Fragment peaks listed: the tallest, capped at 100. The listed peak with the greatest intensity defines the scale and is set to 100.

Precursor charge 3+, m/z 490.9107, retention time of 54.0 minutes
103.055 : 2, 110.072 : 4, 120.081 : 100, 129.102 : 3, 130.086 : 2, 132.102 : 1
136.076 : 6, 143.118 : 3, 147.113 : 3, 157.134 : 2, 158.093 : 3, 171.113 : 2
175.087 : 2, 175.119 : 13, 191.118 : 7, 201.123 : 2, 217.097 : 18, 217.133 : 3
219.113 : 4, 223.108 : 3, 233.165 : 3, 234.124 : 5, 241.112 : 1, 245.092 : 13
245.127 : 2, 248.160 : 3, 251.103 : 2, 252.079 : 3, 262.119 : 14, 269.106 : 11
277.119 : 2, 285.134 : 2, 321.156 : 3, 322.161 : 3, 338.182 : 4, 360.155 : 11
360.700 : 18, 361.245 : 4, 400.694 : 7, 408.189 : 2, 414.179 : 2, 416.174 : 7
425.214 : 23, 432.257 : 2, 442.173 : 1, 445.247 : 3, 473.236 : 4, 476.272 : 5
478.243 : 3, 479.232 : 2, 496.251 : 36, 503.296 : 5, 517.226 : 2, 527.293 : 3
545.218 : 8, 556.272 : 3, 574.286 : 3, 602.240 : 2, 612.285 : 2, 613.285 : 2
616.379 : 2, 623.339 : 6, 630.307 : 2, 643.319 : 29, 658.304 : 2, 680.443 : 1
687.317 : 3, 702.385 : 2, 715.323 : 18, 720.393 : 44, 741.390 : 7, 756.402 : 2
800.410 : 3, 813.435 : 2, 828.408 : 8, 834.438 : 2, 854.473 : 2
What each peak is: y1 at 175.119, y2 at 338.182, y3 at 425.214, y4 at 496.251, y5 at 643.319, y5^2 at 322.161, y6 at 756.402, b2 at 269.106, b3 at 416.174, b4 at 545.218, b5 at 658.304, b6 at 715.323, b7 at 828.408, y1-NH3 at 158.093, y2-NH3 at 321.156, y3-NH3 at 408.189, y4-H2O at 478.243, a2 at 241.112, a4 at 517.226, a5 at 630.307, a7 at 800.410, int. IG-CO at 143.118, int. IG at 171.113, int. FA-CO at 191.118, int. FA at 219.113, int. SY-CO at 223.108, int. SY at 251.103, int. FE at 277.119, int. HF at 285.134, int. HFE at 414.179, immonium H at 110.072, immonium F at 120.081, immonium Y at 136.076
Likeliest peptide: MHFEIGLFASYR
How sure: 99%
PTMs: none; Elemental formula: C69H99N17O17S; Monoisotopic mass: 1469.7126 Da; Precursor mass error: -1.6 ppm; Explained intensity: 58%; Source protein: Short-chain acyl dehydrogenase (FRAAL3971, Q0RIQ4); Residues: 206-217; Species: Frankia alni
Looks chimeric with: FNPFDLTK [z=2] - y1 at 147.113, y2 at 248.160, b2 at 262.119, y3 at 361.245, y4 at 476.272, y5 at 623.339, y6 at 720.393, y7 at 834.438

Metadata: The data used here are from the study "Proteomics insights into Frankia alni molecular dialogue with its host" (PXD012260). The sample was obtained from Frankia alni ACN14a. The sample: strain: ACN14a. Proteolytic enzyme: trypsin. Analysis was carried out on Q Exactive.